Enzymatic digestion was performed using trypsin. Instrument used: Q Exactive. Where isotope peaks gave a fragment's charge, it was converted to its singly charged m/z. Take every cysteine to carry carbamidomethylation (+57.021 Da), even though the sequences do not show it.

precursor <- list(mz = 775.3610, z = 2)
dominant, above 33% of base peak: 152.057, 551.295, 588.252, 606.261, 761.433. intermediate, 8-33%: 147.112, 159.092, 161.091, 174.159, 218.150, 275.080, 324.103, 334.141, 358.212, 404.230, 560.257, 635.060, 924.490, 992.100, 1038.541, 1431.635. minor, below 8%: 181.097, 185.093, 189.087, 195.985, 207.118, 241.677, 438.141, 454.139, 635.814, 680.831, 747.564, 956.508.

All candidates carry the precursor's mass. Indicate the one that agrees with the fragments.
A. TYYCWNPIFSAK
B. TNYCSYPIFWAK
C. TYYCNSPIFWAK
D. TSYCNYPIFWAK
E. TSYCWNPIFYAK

D - TSYCNYPIFWAK. Matching the b and y ions to the spectrum gives 2 for A, 6 for B, 5 for C, 8 for D and 4 for E.

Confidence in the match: 99%
Identified fragments: y1 +K at 147.11; y2 +A at 218.15; y3 +W at 404.23; y4 +F at 551.30; y6 +PI at 761.43; y7 +Y at 924.49; y8 +N at 1038.54; b2 +TS at 189.09; y11-NH3 at 1431.64; b3-H2O at 334.14; a2 at 161.09; CN internal at 275.08; YC internal at 324.10; PIF internal at 358.21; YCN internal at 438.14; immonium W at 159.09